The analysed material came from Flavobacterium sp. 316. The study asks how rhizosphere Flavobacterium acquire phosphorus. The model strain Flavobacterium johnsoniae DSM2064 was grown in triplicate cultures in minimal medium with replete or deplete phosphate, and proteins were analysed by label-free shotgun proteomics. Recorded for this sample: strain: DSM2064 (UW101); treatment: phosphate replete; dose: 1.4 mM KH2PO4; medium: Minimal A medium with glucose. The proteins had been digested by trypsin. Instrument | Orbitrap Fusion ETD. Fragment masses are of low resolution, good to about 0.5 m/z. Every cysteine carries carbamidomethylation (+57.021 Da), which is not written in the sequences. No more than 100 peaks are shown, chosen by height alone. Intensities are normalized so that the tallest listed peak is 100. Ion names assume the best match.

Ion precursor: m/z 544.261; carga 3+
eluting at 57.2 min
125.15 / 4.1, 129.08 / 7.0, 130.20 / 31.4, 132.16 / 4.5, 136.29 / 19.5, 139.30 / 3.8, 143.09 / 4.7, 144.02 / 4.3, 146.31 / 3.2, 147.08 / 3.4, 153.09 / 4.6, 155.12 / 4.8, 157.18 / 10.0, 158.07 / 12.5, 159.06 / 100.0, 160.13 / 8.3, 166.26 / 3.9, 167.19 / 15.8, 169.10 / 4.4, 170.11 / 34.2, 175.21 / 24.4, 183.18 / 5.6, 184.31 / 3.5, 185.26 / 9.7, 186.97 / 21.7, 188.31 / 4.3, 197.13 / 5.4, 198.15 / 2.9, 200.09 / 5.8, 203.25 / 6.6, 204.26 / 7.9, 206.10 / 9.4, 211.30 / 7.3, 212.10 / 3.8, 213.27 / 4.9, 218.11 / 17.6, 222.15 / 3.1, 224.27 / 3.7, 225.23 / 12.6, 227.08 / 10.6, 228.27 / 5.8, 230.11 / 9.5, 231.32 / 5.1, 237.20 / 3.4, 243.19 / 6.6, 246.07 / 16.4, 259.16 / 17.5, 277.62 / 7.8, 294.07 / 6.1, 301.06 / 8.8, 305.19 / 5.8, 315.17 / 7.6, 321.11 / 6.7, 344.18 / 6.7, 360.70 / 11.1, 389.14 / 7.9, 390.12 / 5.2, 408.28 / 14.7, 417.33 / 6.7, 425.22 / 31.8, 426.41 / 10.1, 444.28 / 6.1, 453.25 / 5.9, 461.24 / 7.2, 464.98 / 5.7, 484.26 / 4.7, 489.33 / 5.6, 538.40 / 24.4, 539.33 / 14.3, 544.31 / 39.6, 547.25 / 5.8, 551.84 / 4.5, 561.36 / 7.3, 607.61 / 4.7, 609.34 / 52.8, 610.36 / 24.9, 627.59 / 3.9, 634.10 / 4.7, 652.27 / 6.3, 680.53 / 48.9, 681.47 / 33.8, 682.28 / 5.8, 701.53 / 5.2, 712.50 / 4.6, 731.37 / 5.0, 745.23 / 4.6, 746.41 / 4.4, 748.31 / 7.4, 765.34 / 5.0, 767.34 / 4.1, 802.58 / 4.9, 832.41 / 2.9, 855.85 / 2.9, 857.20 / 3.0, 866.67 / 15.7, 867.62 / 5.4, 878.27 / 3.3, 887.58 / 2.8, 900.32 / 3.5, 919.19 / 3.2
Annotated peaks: 136.29: imm Y | 157.18: y1-H2O | 158.07: y1-NH3 | 159.06: imm W | 175.21: y1 | 218.11: a2 | 246.07: b2 | 408.28: y3-NH3 | 425.22: y3 | 426.41: y3 iso1 | 609.34: y5 | 610.36: y5 iso1 | 652.27: b6 | 680.53: y6 | 765.34: b7 | 866.67: y7 | 867.62: y7 iso1
Leading candidate: NMDFGSLWAALSYR
Probability: 99%
Modifications: none
Theoretical neutral mass: 1629.7610 Da
Share of listed intensity explained: 39%
Bond coverage: 7 of 13
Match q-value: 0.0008
Stretches of unproven order: N1-M2, D3-S6, A10-L11, S12-Y13